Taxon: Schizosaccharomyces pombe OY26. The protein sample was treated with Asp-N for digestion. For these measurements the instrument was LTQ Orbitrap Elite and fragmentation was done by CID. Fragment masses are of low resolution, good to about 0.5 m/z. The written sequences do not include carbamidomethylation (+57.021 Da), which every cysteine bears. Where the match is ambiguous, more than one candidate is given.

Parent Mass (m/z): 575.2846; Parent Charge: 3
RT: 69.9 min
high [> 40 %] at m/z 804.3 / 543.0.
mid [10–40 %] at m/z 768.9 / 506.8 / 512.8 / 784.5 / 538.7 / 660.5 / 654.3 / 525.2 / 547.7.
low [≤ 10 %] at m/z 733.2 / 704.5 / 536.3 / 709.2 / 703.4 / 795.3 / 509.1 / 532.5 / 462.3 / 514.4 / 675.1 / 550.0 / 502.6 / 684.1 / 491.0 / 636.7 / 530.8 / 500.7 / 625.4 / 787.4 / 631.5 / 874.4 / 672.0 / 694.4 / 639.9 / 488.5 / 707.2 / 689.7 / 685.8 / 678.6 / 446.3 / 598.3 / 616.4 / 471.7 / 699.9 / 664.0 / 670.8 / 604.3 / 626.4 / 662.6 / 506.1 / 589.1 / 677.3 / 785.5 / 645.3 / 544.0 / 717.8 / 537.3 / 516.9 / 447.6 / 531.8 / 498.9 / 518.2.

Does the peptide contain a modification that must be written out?
No.

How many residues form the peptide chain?
The peptide has 15 residues.

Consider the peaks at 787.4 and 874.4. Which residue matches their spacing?
Observed 87.0, residue mass 87.0, matched to serine (S).

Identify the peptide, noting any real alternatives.
1. DTAKIEESFEQEKAV [0.99]

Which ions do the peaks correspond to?
804.3: b14 2+ | 512.8: b13 3+ | 704.5: b12 2+ | 703.4: y6 | 787.4: b7 | 874.4: b8 | 446.3: y4

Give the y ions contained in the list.
y4 and y6.